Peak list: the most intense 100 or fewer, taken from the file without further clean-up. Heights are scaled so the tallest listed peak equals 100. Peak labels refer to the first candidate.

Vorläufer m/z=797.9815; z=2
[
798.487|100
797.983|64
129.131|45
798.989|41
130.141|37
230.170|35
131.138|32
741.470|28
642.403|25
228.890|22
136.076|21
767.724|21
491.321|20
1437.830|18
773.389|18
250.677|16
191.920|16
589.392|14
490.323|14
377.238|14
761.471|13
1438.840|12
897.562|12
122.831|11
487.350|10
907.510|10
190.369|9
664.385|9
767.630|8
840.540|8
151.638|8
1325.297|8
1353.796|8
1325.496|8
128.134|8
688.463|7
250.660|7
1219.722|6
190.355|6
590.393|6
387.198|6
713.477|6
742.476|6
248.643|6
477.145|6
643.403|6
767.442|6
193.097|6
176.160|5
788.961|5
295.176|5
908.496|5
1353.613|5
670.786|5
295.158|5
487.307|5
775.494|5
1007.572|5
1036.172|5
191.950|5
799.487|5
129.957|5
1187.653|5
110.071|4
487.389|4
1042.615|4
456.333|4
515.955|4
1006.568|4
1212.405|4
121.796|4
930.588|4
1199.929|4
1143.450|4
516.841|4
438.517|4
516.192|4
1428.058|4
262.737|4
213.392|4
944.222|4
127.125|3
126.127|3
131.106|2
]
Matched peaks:
- 126.13: reporter ion
- 127.13: reporter ion
- 128.13: reporter ion
- 129.13: reporter ion
- 130.14: reporter ion
- 131.14: reporter ion
- 230.17: cleaved tag
- 377.24: b1
- 490.32: b2
- 589.39: b3
- 590.39: b3 13C
- 664.39: y5
- 688.46: b4
- 775.49: b5
- 797.98: parent++
- 798.49: parent++ 13C
- 798.99: parent++ 13C2
- 799.49: parent++ 13C3
- 907.51: y8
- 1006.57: y9
- 1007.57: y9 13C
First choice: [TMT6plex]-FIVVSGVSGSGK[TMT6plex] (probable)
Modifications: a TMT 6/10/11-plex tag on the N-terminus and a TMT 6/10/11-plex tag on K12
Formula: C67[13C]8H125N15[15N]2O20
Theoretical neutral mass: 1593.9496 Da
Matched intensity: 47%
Bonds covered: 6 of 11
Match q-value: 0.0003
Source protein: UvrABC system protein A (uvrA, A0AAX0K4M9)
Observed mass: 1593.948 Da
Stretches of unproven order: G6-V7, S8-K12

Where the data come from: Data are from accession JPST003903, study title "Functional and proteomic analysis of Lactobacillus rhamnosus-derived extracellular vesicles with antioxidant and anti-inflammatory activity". Derived from Lacticaseibacillus rhamnosus. Conditions of this sample: strain: BS-Pro-8 (KCTC 15876BP); material: bacterial vesicles (extracellular vesicles and cell-derived vesicles, pooled); method: TMT 6-plex, nano-LC C18, Orbitrap Exploris 480; tmt channels: extracellular vesicles and cell-derived vesicles. The sample was digested using trypsin. Precursors were fragmented using HCD.